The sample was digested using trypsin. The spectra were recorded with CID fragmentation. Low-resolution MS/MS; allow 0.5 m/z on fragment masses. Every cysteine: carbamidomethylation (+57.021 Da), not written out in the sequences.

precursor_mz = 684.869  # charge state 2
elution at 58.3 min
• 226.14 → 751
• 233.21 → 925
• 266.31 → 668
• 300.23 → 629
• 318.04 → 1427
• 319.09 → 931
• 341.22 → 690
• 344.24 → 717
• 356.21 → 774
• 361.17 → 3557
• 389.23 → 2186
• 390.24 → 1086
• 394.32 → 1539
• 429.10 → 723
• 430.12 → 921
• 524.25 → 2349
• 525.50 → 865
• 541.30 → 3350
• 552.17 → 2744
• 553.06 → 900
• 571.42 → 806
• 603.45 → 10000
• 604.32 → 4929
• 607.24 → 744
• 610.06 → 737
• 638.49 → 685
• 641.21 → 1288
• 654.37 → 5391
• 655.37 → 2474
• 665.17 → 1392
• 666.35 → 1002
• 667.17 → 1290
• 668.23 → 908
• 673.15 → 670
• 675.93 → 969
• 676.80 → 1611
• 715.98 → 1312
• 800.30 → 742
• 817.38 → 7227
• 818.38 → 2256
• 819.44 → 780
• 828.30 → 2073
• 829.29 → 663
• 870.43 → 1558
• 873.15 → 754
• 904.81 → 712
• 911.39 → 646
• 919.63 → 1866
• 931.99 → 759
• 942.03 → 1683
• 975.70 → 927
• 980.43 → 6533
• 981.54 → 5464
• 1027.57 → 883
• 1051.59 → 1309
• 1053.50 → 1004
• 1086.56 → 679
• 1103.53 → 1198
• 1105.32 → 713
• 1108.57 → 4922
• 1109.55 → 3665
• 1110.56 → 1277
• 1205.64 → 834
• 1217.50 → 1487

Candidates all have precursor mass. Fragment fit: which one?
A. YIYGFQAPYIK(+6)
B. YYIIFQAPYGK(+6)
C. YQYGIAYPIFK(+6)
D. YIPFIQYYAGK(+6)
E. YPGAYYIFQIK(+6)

The answer is YPGAYYIFQIK(+6), option E. In terms of matched b and y ions, the counts are 5 for A, 5 for B, 5 for C, 3 for D and 16 for E.

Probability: 0.99
Labelled peaks: 233.21 -> a2; 266.31 -> y2; 318.04 -> b3; 361.17 -> a4; 389.23 -> b4; 394.32 -> y3; 524.25 -> y4-NH3; 541.30 -> y4; 552.17 -> b5; 553.06 -> b5 iso1; 603.45 -> y10^2+; 654.37 -> y5; 655.37 -> y5 iso1; 675.93 -> p-H2O^2+; 817.38 -> y6; 818.38 -> y6 iso1; 828.30 -> b7; 829.29 -> b7 iso1; 980.43 -> y7; 1051.59 -> y8; 1086.56 -> b9-NH3; 1103.53 -> b9; 1108.57 -> y9; 1109.55 -> y9 iso1; 1205.64 -> y10